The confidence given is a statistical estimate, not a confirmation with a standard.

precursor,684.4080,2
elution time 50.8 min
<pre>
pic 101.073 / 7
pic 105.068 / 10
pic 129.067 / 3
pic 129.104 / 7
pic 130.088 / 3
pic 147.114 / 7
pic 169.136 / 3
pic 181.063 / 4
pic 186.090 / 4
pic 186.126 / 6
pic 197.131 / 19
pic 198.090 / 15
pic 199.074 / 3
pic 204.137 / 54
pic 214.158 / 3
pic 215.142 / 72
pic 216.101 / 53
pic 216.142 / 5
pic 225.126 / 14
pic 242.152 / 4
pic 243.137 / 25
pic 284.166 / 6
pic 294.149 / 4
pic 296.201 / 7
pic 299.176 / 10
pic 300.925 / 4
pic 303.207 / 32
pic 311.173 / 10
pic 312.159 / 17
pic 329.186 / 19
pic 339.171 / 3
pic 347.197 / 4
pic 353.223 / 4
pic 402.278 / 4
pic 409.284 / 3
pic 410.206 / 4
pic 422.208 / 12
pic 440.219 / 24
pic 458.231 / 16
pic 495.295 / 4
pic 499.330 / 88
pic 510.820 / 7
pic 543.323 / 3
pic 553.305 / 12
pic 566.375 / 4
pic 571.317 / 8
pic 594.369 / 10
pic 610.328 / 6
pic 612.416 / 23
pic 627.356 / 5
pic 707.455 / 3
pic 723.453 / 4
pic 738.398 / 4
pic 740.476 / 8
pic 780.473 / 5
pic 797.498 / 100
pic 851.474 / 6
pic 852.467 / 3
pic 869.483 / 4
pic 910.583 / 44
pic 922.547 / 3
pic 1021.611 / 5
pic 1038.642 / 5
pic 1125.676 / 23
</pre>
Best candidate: EISQLGQLPVVGK
Est. probability: 0.99
Mods: none
Calculated mass: 1366.7820 Da
Explained intensity: 88%
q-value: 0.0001
Stretches of unproven order: E1-I2
Peak labels: 147.11 -> y1 | 204.14 -> y2 | 303.21 -> y3 | 402.28 -> y4 | 499.33 -> y5 | 612.42 -> y6 | 740.48 -> y7 | 797.50 -> y8 | 910.58 -> y9 | 1038.64 -> y10 | 1125.68 -> y11 | 243.14 -> b2 | 458.23 -> b4 | 571.32 -> b5 | 869.48 -> b8 | 129.10 -> y1-H2O | 130.09 -> y1-NH3 | 186.13 -> y2-H2O | 723.45 -> y7-NH3 | 780.47 -> y8-NH3 | 1021.61 -> y10-NH3 | 225.13 -> b2-H2O | 312.16 -> b3-H2O | 440.22 -> b4-H2O | 553.31 -> b5-H2O | 610.33 -> b6-H2O | 851.47 -> b8-H2O | 215.14 -> a2 | 543.32 -> a5 | 169.14 -> internal-PV-CO | 186.09 -> internal-GQ | 197.13 -> internal-PV | 198.09 -> internal-SQ-H2O | 214.16 -> internal-QL-CO | 216.10 -> internal-SQ | 242.15 -> internal-QL | 296.20 -> internal-PVV | 299.18 -> internal-QLG | 311.17 -> internal-ISQ-H2O | 329.19 -> internal-ISQ | 353.22 -> internal-PVVG | 409.28 -> internal-LPVV | 101.07 -> immonium Q

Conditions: The sample: material: bacterial cells; medium: meat simulation medium; time: exponential growth phase. Enzymatic digestion was performed using trypsin. Fragmentation was carried out by HCD, with Q Exactive HF-X as the instrument.